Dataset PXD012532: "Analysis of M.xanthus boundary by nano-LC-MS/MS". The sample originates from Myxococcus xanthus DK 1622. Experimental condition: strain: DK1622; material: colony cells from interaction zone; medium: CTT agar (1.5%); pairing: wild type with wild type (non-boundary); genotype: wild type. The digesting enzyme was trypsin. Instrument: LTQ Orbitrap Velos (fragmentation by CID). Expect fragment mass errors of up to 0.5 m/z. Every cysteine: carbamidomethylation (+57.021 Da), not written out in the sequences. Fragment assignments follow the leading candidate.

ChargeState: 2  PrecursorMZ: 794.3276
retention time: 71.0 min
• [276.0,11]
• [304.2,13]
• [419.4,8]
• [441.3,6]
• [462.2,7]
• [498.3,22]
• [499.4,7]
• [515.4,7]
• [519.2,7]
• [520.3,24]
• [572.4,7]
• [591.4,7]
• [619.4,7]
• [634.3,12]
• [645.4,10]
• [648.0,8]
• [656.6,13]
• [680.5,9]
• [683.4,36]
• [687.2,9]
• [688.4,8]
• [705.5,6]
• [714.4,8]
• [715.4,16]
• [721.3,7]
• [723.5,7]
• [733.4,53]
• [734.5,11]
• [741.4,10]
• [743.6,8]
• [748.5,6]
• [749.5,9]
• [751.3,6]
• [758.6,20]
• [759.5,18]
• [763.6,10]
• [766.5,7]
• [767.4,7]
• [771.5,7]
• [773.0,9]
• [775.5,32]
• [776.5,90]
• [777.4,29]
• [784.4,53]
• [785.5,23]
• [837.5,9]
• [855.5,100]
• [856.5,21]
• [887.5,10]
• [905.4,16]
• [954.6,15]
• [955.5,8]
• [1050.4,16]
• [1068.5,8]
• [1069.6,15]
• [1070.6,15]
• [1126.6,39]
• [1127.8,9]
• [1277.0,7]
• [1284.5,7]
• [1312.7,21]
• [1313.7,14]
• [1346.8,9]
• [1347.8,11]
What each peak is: y2 (304.2) | y3 (419.4) | y4 (520.3) | y5 (683.4) | y6 (784.4) | y7 (855.5) | y8 (954.6) | y9 (1069.6) | y10 (1126.6) | y11 (1312.7) | b2 (276.0) | b3 (462.2) | b4 (519.2) | b5 (634.3) | b6 (733.4) | b8 (905.4) | b9 (1068.5) | b11 (1284.5) | y6-H2O (766.5) | y6-NH3 (767.4) | y7-H2O (837.5) | y11-H2O²⁺ (648.0) | b6-H2O (715.4) | b9-H2O (1050.4) | b6 iso1 (734.5) | y7 iso1 (856.5) | y8 iso1 (955.5) | y10 iso1 (1127.8) | y11 iso1 (1313.7)
Putative IDs:
1. DCWGDVATYTDER - near certain, 99%
Modified residues: only the fixed ones | Elemental formula: C66H94N18O26S | Calculated mass: 1586.6307 Da | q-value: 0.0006 | Protein: Alkaline phosphatase (MXAN_1389, Q1DCH7) | Residues: 286-298 | Cleavage: one end was not made by the enzyme